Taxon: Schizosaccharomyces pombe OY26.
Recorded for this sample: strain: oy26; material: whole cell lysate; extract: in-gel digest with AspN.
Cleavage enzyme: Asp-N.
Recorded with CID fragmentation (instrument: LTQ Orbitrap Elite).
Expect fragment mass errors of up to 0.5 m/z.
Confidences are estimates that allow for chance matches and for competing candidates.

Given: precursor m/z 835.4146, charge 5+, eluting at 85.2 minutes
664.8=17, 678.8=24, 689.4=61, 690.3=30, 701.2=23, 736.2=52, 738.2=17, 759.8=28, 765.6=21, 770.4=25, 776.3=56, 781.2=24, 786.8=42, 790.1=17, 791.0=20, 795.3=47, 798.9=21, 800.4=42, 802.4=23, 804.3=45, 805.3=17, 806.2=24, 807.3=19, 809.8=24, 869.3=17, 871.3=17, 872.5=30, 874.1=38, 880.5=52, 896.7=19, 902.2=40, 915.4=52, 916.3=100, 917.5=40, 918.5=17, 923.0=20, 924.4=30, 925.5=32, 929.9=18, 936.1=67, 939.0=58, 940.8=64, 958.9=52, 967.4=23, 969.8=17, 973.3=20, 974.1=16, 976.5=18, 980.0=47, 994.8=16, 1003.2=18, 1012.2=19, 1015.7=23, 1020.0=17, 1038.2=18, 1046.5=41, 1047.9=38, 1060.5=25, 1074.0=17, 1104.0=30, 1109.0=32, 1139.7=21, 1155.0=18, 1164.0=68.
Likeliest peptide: DGQSGRSKGYGYVDFETPEAAKAAVAANGTKEIDGRMVNL - probable
Molecular formula: C178H282N52O62S; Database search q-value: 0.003; Order not shown by the fragments: D1-E16, P18-K31, E32-I33, G35-L40
Peak assignments: 689.4 is y6, 690.3 is y6 M+1, 804.3 is y7, 805.3 is y7 M+1, 874.1 is b16 2+, 924.4 is b17 2+, 1046.5 is y9